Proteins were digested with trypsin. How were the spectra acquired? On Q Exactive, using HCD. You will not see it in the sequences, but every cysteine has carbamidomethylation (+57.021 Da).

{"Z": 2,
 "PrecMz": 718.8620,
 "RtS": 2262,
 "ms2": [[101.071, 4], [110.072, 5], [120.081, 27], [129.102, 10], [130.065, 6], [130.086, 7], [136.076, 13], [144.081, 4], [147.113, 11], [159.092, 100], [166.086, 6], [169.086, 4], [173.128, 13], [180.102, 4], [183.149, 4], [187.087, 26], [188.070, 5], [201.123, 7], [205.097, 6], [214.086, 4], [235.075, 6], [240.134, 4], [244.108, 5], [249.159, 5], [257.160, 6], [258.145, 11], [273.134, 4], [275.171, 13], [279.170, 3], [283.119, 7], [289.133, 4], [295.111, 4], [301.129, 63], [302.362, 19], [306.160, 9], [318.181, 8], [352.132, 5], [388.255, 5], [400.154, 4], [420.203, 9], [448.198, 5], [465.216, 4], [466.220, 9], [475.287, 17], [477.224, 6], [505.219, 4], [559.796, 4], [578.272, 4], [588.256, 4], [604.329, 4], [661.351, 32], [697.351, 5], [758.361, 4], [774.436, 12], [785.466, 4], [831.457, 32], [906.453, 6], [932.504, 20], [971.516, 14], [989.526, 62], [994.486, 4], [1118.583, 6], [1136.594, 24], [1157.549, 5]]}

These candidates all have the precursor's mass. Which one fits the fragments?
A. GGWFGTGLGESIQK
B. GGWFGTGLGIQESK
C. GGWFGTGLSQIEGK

Best fit: A
Count of matched b and y ions: 14 for A, 11 for B and 10 for C.

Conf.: very strong
Peak assignments:
- y1, 147.113
- y2, 275.171
- y3, 388.255
- y4, 475.287
- y5, 604.329
- y6, 661.351
- y7, 774.436
- y8, 831.457
- y9, 932.504
- y10, 989.526
- y11, 1136.594
- b3, 301.129
- b4, 448.198
- b5, 505.219
- y1-H2O, 129.102
- y1-NH3, 130.086
- y2-H2O, 257.160
- y2-NH3, 258.145
- y10-H2O, 971.516
- y11-H2O, 1118.583
- y11-H2O++, 559.796
- b3-H2O, 283.119
- b6-H2O, 588.256
- b8-H2O, 758.361
- a3, 273.134
- a4, 420.203
- a5, 477.224
- internal-SI-CO, 173.128
- internal-SI, 201.123
- internal-FG, 205.097
- internal-GW, 244.108
- Q immonium, 101.071
- F immonium, 120.081
- W immonium, 159.092